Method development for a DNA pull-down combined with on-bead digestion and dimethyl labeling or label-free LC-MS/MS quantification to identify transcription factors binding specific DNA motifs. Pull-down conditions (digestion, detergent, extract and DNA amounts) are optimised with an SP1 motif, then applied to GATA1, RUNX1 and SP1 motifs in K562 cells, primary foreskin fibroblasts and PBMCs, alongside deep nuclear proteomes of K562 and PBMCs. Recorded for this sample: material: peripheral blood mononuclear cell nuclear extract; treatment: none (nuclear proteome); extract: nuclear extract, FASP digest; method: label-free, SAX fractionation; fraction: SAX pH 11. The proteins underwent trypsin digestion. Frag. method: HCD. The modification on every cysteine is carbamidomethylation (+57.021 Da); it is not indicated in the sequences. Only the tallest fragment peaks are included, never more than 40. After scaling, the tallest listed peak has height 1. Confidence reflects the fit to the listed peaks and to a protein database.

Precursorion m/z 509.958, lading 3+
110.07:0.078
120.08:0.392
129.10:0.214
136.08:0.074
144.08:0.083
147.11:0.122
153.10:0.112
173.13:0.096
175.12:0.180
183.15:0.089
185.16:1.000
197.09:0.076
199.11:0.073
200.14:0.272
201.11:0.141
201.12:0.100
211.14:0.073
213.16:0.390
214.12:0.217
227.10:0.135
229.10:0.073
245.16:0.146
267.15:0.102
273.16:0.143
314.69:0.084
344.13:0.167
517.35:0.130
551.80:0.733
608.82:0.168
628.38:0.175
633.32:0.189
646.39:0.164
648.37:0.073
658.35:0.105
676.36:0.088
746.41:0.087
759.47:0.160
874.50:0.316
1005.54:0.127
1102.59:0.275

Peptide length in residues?
A total of 13 residues.

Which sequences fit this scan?
1. VIVNPMDLETIRK - 99%

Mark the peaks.
129.10 = y1-H2O; 147.11 = y1; 185.16 = a2; 200.14 = y3-NH3^2+; 201.11 = int PM-CO; 213.16 = b2; 214.12 = int VN; 229.10 = int PM; 314.69 = y5-H2O^2+; 344.13 = int PMD; 517.35 = y4; 551.80 = y9^2+; 608.82 = y10^2+; 628.38 = y5-H2O; 646.39 = y5; 658.35 = y11^2+; 759.47 = y6; 874.50 = y7; 1005.54 = y8; 1102.59 = y9

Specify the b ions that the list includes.
b2.

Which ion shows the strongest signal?
m/z 185.16 is identified as a2, representing the first 2 residues (VI), charge 1+, minus CO.

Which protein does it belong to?
Transcription initiation factor TFIID subunit 1 (TAF1, P21675), residues 1564 to 1576.